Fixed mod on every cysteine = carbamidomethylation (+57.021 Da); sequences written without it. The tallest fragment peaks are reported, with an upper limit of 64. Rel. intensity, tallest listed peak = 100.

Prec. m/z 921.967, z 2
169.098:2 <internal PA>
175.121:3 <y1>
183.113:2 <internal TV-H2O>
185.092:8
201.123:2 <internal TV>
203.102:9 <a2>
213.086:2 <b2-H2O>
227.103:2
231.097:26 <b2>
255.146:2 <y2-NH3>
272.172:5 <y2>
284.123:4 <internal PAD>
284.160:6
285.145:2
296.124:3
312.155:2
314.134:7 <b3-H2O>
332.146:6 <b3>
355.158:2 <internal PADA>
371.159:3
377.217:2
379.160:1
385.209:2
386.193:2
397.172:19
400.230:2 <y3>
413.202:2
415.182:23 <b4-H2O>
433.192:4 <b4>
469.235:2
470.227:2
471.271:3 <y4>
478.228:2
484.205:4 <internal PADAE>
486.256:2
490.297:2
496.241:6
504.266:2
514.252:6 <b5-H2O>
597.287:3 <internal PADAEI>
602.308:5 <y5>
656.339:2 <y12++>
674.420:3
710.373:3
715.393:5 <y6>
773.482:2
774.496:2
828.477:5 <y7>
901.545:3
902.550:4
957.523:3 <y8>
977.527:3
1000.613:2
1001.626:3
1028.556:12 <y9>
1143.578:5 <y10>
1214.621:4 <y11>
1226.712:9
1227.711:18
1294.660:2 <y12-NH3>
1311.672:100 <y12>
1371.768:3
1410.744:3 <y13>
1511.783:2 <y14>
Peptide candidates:
#1 TETTVPADAEILMAQPR (secure)
Intensity explained: 68%; Backbone bonds with an ion: 15 of 16; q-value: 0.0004; From protein: 4-hydroxy-3-methylbut-2-enyl diphosphate reductase (ispH, Q1LJD5); Protein positions: 11-27; Organism: Cupriavidus metallidurans; Measured neutral mass: 1841.919 Da

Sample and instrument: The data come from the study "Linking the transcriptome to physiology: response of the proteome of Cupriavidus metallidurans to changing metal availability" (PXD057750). Organism: Cupriavidus metallidurans CH34. Recorded for this sample: medium: Tris-buffered mineral salt medium with sodium gluconate. Cleavage enzyme: trypsin. Spectra from Orbitrap Exploris 480, fragmentation method HCD.